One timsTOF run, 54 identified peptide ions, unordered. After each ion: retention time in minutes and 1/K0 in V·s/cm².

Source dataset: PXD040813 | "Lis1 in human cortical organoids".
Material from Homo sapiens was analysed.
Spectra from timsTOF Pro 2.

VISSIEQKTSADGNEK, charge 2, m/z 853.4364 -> 1/K0 1.070, RT 13.9 min
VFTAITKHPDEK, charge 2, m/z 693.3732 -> 1/K0 0.981, RT 13.4 min
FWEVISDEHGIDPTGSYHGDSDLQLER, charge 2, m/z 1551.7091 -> 1/K0 1.341, RT 63.1 min
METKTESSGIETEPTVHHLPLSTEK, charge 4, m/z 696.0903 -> 1/K0 0.902, RT 34.1 min
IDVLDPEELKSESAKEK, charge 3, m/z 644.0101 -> 1/K0 0.892, RT 40.2 min
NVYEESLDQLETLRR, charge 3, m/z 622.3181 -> 1/K0 0.843, RT 56.5 min
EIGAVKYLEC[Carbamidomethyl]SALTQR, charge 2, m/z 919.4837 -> 1/K0 1.136, RT 80.9 min
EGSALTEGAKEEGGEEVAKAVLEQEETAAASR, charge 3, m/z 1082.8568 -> 1/K0 1.221, RT 57.5 min
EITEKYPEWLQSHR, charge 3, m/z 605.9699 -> 1/K0 0.849, RT 38.1 min
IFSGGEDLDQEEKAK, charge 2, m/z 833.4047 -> 1/K0 1.069, RT 26.0 min
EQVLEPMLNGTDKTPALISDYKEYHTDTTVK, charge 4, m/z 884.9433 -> 1/K0 1.038, RT 57.9 min
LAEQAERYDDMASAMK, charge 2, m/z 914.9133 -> 1/K0 1.076, RT 36.7 min
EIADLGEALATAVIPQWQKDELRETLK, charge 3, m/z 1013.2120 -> 1/K0 1.087, RT 88.5 min
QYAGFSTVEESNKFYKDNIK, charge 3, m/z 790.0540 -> 1/K0 0.972, RT 44.0 min
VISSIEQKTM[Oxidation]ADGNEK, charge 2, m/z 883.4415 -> 1/K0 1.080, RT 15.7 min
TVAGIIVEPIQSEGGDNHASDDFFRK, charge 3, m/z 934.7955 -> 1/K0 1.016, RT 57.7 min
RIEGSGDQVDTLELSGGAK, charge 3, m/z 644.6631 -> 1/K0 0.885, RT 34.3 min
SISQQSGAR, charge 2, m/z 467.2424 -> 1/K0 0.739, RT 2.0 min
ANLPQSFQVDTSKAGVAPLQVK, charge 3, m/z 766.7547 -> 1/K0 0.962, RT 54.9 min
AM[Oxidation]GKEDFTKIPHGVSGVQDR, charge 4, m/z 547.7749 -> 1/K0 0.837, RT 28.6 min
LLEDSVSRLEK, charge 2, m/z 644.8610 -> 1/K0 0.946, RT 32.9 min
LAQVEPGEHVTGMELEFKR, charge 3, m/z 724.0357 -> 1/K0 0.948, RT 45.4 min
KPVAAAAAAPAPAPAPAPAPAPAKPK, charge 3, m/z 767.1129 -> 1/K0 1.029, RT 25.8 min
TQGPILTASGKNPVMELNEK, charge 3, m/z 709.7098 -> 1/K0 0.846, RT 47.4 min
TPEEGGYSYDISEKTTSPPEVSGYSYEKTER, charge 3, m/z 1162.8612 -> 1/K0 1.118, RT 44.4 min
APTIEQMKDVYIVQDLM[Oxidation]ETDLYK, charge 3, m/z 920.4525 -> 1/K0 0.982, RT 72.6 min
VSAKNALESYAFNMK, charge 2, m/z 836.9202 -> 1/K0 1.065, RT 48.1 min
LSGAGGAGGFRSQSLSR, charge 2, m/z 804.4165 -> 1/K0 1.084, RT 20.6 min
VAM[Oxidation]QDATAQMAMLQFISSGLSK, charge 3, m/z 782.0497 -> 1/K0 0.883, RT 85.9 min
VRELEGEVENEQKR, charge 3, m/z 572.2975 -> 1/K0 0.842, RT 13.0 min
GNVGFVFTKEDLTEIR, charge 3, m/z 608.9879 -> 1/K0 0.837, RT 58.4 min
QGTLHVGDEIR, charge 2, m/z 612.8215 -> 1/K0 0.899, RT 21.1 min
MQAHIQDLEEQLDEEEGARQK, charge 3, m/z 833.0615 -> 1/K0 0.996, RT 45.5 min
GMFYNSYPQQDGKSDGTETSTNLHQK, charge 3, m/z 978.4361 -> 1/K0 1.058, RT 31.3 min
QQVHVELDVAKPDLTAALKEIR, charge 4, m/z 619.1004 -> 1/K0 0.901, RT 62.8 min
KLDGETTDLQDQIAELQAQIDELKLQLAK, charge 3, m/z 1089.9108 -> 1/K0 1.083, RT 98.4 min
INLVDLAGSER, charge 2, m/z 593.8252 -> 1/K0 0.859, RT 52.3 min
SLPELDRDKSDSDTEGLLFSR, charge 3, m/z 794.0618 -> 1/K0 0.937, RT 52.9 min
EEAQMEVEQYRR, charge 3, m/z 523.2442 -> 1/K0 0.784, RT 20.2 min
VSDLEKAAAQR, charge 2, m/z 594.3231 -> 1/K0 0.914, RT 12.1 min
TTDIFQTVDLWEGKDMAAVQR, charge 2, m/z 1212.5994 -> 1/K0 1.252, RT 72.6 min
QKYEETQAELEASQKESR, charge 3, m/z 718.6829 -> 1/K0 0.927, RT 16.3 min
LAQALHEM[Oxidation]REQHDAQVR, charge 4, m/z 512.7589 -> 1/K0 0.816, RT 11.6 min
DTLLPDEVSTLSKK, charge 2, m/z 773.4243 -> 1/K0 1.034, RT 47.7 min
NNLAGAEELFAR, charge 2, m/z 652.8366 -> 1/K0 0.923, RT 50.7 min
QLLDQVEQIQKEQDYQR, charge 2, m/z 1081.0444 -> 1/K0 1.149, RT 49.5 min
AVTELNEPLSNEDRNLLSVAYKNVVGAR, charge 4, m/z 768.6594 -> 1/K0 0.956, RT 68.8 min
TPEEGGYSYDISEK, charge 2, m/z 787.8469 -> 1/K0 0.973, RT 31.2 min
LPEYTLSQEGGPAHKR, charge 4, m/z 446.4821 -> 1/K0 0.713, RT 22.6 min
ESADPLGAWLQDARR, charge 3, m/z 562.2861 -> 1/K0 0.846, RT 58.5 min
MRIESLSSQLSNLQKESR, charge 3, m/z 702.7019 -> 1/K0 0.933, RT 48.4 min
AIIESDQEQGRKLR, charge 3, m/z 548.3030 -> 1/K0 0.800, RT 13.8 min
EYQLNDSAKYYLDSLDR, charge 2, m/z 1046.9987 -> 1/K0 1.146, RT 58.9 min
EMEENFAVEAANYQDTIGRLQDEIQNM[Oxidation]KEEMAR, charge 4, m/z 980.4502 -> 1/K0 1.009, RT 75.2 min